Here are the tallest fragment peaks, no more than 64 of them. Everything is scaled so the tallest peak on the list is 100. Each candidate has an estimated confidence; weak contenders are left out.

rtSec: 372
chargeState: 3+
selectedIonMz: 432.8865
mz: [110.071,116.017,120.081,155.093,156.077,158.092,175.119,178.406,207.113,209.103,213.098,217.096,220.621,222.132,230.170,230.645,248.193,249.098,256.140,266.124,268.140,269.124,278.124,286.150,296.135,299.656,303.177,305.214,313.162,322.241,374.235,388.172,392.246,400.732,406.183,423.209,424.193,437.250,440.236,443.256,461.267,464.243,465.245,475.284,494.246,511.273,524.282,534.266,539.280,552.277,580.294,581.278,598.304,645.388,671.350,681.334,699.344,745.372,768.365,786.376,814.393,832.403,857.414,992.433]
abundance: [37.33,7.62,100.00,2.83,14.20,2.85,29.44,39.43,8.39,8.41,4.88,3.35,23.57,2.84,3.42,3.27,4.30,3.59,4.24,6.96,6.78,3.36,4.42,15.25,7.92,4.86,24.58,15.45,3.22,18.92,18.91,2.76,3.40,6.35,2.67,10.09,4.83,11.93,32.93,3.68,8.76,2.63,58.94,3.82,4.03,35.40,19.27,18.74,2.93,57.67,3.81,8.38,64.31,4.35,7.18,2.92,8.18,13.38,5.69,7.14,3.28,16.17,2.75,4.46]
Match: (tmtpro)-C(cam)SFSAHQR - 0.99
Mods: a TMTpro tag on the N-terminus and carbamidomethylation on C1; Chemical formula: C48[13C]7H86N16[15N]2O16S; Theoretical neutral mass: 1295.6365 Da; Precursor mass error: +0.9 ppm; Intensity explained: 78%
Fragment matches:
m/z 110.071: immonium H
m/z 120.081: immonium F
m/z 158.092: y1-NH3
m/z 175.119: y1
m/z 209.103: int(AH)
m/z 220.621: y3 2+
m/z 256.140: y4 2+
m/z 266.124: int(HQ)
m/z 278.124: int(SAH-H2O)
m/z 286.150: y2-NH3
m/z 296.135: int(SAH)
m/z 299.656: y5 2+
m/z 303.177: y2
m/z 305.214: intact tag
m/z 423.209: y3-NH3
m/z 424.193: int(SAHQ)
m/z 437.250: a1
m/z 440.236: y3
m/z 465.245: b1
m/z 494.246: y4-NH3
m/z 511.273: y4
m/z 524.282: a2
m/z 534.266: b2-H2O
m/z 552.277: b2
m/z 580.294: y5-H2O
m/z 581.278: y5-NH3
m/z 598.304: y5
m/z 671.350: a3
m/z 681.334: b3-H2O
m/z 699.344: b3
m/z 745.372: y6
m/z 768.365: b4-H2O
m/z 786.376: b4
m/z 814.393: y7-H2O
m/z 832.403: y7
m/z 857.414: b5

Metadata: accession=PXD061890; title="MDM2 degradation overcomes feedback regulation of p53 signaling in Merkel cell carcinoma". Sampled organism(s): Homo sapiens. Enzyme: trypsin. Measured on Orbitrap Fusion Lumos (HCD).